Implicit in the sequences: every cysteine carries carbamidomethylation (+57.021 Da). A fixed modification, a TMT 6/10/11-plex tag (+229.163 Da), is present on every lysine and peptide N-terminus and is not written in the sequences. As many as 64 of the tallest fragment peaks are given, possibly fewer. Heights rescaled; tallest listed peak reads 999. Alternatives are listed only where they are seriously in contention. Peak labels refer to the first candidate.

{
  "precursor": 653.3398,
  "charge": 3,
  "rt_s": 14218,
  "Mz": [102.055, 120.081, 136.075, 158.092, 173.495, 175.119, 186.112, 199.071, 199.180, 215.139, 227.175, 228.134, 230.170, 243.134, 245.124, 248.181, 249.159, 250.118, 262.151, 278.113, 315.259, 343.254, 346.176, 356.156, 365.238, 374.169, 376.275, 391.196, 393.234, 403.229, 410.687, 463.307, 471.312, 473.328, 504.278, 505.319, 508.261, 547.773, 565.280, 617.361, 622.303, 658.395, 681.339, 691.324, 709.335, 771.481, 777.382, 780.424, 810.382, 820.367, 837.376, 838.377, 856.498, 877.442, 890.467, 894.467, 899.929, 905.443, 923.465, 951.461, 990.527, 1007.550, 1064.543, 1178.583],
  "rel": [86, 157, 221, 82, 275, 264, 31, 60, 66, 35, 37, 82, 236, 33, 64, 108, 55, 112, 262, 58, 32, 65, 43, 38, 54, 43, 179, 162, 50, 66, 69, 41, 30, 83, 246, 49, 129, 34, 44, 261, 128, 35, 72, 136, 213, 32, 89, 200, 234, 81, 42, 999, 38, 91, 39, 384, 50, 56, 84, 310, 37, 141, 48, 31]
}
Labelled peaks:
mz,ion
102.055,imm. E
136.075,imm. Y
158.092,y1-NH3
175.119,y1
199.180,int(II-CO)
215.139,int(EI-CO)
227.175,int(II)
228.134,int(IN)
230.170,cleaved tag
243.134,int(EI)
245.124,y2-NH3
250.118,int(NY-CO)
262.151,y2
278.113,int(NY)
365.238,a1
374.169,y3-NH3
391.196,y3
393.234,b1
504.278,y4
508.261,b2
565.280,b3
617.361,y5
622.303,b4
681.339,a5
691.324,b5-H2O
709.335,b5
780.424,y6
810.382,a6
820.367,b6-H2O
838.377,b6
877.442,y7-NH3
894.467,y7
923.465,a7
951.461,b7
990.527,y8-NH3
1007.550,y8
1064.543,b8
1178.583,b9
Proposed peptides:
1. YDGGSEIINYILESR	99%
Elemental formula: C84[13C]4H137N20[15N]O29 | Error: -1.0 ppm | Intensity explained: 76% | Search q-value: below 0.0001 | Precursor neutral mass: 1956.998 Da

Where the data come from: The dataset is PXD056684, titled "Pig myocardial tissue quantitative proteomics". Organism of origin: Sus scrofa domesticus. Sample details: strain: Large White; material: myocardial tissue. The proteins were cleaved with trypsin. Instrument used: Orbitrap Fusion. Fragmentation used: HCD.